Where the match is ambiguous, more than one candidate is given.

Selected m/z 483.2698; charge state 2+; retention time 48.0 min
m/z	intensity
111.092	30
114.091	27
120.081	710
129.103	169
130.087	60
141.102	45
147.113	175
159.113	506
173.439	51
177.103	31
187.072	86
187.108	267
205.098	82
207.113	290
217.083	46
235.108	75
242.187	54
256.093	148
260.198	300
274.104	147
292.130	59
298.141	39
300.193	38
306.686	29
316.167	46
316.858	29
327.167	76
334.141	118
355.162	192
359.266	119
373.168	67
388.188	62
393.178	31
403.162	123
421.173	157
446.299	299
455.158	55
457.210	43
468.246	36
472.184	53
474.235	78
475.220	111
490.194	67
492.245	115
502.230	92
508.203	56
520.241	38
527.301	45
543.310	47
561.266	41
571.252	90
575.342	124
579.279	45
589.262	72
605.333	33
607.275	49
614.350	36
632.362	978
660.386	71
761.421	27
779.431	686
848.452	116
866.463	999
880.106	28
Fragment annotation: 147.113 is y1 +K, 260.198 is y2 +L, 359.266 is y3 +V, 446.299 is y4 +S, 575.342 is y5 +E, 632.362 is y6 +G, 779.431 is y7 +F, 866.463 is y8 +S, 187.108 is b2 +VS, 520.241 is b5 +FGE, 607.275 is b6 +S, 129.103 is y1-18, 130.087 is y1-17, 242.187 is y2-18, 614.350 is y6-18, 761.421 is y7-18, 848.452 is y8-18, 316.167 is b3-18, 502.230 is b5-18, 589.262 is b6-18, 159.113 is a2, 492.245 is a5, 579.279 is a6, 177.103 is internal FG-28, 187.072 is internal GE, 205.098 is internal FG, 207.113 is internal SF-28, 217.083 is internal ES, 235.108 is internal SF, 256.093 is internal GES-18, 274.104 is internal GES, 292.130 is internal SFG, 300.193 is internal SVL, 334.141 is internal FGE, 421.173 is internal SFGE, 120.081 is immonium F
Candidate: VSFGESVLK 99%
Modified residues: none
Chemical formula: C44H72N10O14
Intensity explained: 82%
Bonds covered: 8 of 8
Organism: Homo sapiens
Neutral mass: 964.525 Da

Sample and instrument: Sample organism: Homo sapiens. No digest: the peptides were measured without adding a protease. Instrument | Orbitrap Fusion.